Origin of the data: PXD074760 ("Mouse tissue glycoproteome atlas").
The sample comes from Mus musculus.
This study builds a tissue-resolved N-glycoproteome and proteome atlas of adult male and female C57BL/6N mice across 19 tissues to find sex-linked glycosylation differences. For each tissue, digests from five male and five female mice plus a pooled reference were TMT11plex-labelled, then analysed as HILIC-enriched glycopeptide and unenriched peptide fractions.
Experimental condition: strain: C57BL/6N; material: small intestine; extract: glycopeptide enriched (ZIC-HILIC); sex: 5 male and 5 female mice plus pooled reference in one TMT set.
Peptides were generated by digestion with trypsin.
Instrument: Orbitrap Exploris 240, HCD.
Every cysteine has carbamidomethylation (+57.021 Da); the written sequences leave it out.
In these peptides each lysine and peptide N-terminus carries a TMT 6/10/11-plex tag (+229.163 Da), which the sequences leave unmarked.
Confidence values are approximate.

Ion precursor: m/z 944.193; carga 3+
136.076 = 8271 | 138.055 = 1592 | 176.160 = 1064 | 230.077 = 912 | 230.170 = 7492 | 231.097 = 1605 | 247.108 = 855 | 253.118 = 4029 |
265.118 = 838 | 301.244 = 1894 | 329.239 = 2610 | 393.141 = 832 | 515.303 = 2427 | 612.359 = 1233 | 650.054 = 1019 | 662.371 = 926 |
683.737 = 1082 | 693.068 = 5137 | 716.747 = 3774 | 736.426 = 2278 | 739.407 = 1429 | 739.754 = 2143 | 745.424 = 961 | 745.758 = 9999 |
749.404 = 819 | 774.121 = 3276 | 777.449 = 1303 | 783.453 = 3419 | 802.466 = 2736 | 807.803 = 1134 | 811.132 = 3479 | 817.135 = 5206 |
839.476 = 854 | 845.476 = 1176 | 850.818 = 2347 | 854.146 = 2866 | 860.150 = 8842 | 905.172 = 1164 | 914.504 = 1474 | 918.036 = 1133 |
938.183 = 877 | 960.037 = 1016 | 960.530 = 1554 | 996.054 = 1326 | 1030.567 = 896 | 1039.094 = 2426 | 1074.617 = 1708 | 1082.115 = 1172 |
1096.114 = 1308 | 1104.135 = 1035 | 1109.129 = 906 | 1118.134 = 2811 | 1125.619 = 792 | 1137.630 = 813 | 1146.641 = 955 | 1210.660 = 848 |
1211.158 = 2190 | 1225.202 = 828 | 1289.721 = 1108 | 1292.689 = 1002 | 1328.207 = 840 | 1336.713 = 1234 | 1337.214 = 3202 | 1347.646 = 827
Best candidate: VGEFSGANKEKLEASITEYA
Chance of being right: 99%
Other possibilities: nothing close
PTMs: only the fixed ones; Theoretical neutral mass: 2829.5369 Da; Intensity explained: 31%; Backbone bonds with an ion: 11 of 19; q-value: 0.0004; Protein's organism: Mus musculus; Precursor neutral mass: 2829.557 Da; Stretches of unproven order: G2-E3, G6-E10, L12-E13, I16-T17, Y19-A20
Identified fragments: 253.118: y2, 329.239: b1, 515.303: b3, 662.371: b4, 749.404: b5, 739.407: b10(2+), 918.036: b11(2+), 1039.094: b13(2+), 1074.617: b14(2+), 1118.134: b15(2+), 1225.202: b17(2+), 1289.721: b18(2+), 1336.713: y10-17, 1109.129: b15-18(2+), 301.244: a1, 938.183: precursor-18(3+), 136.076: immonium Y, 230.170: whole tag